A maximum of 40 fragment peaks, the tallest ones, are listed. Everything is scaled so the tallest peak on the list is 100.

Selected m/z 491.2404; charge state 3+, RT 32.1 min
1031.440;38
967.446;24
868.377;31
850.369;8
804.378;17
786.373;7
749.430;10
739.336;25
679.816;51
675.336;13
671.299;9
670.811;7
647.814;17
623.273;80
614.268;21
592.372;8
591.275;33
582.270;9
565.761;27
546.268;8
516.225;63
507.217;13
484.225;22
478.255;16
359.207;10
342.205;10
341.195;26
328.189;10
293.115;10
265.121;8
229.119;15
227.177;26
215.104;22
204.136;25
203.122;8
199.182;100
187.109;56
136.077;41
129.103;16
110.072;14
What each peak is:
204.136 y2 +GK
341.195 y3 +H
478.255 y4 +H
739.336 y6 +NM[+15.9949]
868.377 y7 +E
1031.440 y8 +Y
516.225 y8²⁺
565.761 y9²⁺ +V
623.273 y10²⁺ +D
679.816 y11²⁺ +L
227.177 b2 +IL
342.205 b3 +D
129.103 y1-H2O
187.109 y2-NH3
675.336 y6-CH4SO
804.378 y7-CH4SO
850.369 y7-H2O
967.446 y8-CH4SO
484.225 y8-CH4SO²⁺
507.217 y8-H2O²⁺
591.275 y10-CH4SO²⁺
614.268 y10-H2O²⁺
647.814 y11-CH4SO²⁺
670.811 y11-H2O²⁺
671.299 y11-NH3²⁺
199.182 a2
215.104 int DV
229.119 int LD
265.121 int YE-CO
293.115 int YE
328.189 int LDV
110.072 imm H
136.077 imm Y
Assignment: ILDVYENM[+15.9949]HHGK
Est. probability: 99%
Share of listed intensity explained: 94%; From protein: MAP kinase-activated protein kinase 3 (MAPKAPK3, Q16644); Taxon: Homo sapiens; Observed mass: 1470.699 Da

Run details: Sample organism: Homo sapiens. Tandem mass spectra were obtained by HCD.